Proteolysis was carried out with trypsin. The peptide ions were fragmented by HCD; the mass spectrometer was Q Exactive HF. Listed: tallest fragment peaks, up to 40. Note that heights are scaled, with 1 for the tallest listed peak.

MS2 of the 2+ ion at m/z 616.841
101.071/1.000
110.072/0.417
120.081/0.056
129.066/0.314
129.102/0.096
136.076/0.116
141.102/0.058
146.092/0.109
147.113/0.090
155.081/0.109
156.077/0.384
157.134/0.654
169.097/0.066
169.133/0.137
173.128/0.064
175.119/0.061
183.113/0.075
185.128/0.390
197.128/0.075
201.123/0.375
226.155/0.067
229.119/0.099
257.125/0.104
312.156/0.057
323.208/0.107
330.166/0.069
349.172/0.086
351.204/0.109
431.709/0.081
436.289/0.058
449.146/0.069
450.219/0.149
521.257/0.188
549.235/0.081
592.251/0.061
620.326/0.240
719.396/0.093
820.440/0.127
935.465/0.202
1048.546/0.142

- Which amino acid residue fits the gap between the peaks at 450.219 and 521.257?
  The interval measures 71.038 and matches alanine (A), residue mass 71.037.

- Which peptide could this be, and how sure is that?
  {"ALLDTVVATSDK": "99%"}

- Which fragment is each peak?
  - 129.102: y1-H2O
- 147.113: y1
- 157.134: a2
- 185.128: b2
- 312.156: int LDT-H2O
- 330.166: int LDT
- 349.172: y3
- 450.219: y4
- 521.257: y5
- 620.326: y6
- 719.396: y7
- 820.440: y8
- 935.465: y9
- 1048.546: y10

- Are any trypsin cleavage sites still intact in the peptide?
  Zero missed sites.

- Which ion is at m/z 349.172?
  m/z 349.172, ion y3, the last 3 residues (SDK), charge 1+.

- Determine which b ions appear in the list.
  b2.